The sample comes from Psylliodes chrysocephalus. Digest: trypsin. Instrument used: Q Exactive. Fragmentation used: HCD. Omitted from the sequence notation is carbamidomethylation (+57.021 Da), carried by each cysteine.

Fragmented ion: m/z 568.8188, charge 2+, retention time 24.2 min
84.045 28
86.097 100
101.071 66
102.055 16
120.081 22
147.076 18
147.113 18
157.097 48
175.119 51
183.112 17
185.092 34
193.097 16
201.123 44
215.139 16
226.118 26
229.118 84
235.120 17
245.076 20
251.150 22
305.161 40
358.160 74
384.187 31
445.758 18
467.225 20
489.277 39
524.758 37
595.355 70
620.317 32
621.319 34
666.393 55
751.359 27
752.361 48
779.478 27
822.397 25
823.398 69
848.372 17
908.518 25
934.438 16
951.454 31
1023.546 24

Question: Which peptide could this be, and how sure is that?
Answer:
* LDEIAPHLTK (confidence 99%)

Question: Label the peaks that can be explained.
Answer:
| m/z | ion |
|---|---|
| 147.11 | y1 |
| 595.36 | y5 |
| 666.39 | y6 |
| 779.48 | y7 |
| 908.52 | y8 |
| 1023.55 | y9 |
| 229.12 | b2 |
| 358.16 | b3 |
| 445.76 | y8-H2O++ |
| 621.32 | b6-H2O |
| 201.12 | a2 |
| 215.14 | int. LT |
| 235.12 | int. PH |
| 245.08 | int. DE |
| 251.15 | int. HL |
| 84.05 | immonium E-H2O |
| 86.10 | immonium L/I |
| 102.06 | immonium E |